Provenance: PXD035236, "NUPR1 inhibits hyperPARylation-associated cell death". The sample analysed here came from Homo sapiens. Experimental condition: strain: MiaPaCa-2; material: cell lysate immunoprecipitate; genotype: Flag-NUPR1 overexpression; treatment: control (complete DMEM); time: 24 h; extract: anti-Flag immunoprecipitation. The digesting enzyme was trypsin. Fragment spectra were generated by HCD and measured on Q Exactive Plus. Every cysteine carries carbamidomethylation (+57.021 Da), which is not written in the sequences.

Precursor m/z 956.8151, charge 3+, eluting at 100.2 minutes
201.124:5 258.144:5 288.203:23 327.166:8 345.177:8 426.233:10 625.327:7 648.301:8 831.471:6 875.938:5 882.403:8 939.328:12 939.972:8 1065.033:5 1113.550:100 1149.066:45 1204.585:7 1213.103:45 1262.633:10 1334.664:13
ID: SLGSVQAPSYGAR[+14.0157]PVSSAASVYAGAGGSGSR
Estimated confidence: 35%
Identified fragments: {"648.301": "y8", "882.403": "y10", "875.938": "y19++", "939.972": "y21++", "1065.033": "y23++", "1113.550": "y24++", "1149.066": "y25++", "1213.103": "y26++", "1262.633": "y27++", "1334.664": "y29++", "201.124": "b2", "258.144": "b3", "345.177": "b4", "1204.585": "y26-NH3++", "327.166": "b4-H2O", "426.233": "b5-H2O", "625.327": "b7-H2O"}